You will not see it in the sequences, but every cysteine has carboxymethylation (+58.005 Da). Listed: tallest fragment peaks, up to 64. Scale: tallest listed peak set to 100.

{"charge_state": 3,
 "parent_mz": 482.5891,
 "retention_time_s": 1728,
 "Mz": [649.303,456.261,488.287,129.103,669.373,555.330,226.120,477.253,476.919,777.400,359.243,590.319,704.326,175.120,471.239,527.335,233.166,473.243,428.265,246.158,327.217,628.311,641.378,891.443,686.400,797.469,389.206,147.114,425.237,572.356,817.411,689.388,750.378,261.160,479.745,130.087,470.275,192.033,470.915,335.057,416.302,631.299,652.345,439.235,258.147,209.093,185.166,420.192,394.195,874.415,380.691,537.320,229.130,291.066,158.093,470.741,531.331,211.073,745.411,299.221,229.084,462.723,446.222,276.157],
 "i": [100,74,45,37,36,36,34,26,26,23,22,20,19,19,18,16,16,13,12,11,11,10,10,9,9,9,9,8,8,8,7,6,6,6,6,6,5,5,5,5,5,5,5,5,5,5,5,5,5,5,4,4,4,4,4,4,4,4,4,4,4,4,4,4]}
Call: RGLEVNKCEIAR
Confidence: 99%
Calculated monoisotopic mass: 1444.7456 Da | Intensity explained: 64% | Protein match: Coronin-1A (Coro1a, O89053) | Location: 325-336 | Organism: Mus musculus | Observed mass: 1444.745 Da
Peak assignments:
- y1, 175.120
- y2, 246.158
- y3, 359.243
- y4, 488.287
- y5, 649.303
- y6, 777.400
- y6^2, 389.206
- y7, 891.443
- y7^2, 446.222
- b3, 327.217
- b4, 456.261
- b5, 555.330
- b6, 669.373
- b7, 797.469
- b8^2, 479.745
- y1-17, 158.093
- y2-17, 229.130
- y4-18, 470.275
- y6-17^2, 380.691
- y7-17, 874.415
- b4-17, 439.235
- b5-18, 537.320
- b6-17, 652.345
- b8-18^2, 470.741
- a3, 299.221
- a4, 428.265
- a5, 527.335
- a6, 641.378
- precursor-17^3, 476.919
- int(CE), 291.066
- precursor-17^3 M+1, 477.253

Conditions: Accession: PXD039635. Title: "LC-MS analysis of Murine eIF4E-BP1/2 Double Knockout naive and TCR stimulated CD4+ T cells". Sample from Mus musculus. Experimental condition: material: CD4+ T cells. The digestion used trypsin. Spectrometer: Orbitrap Fusion.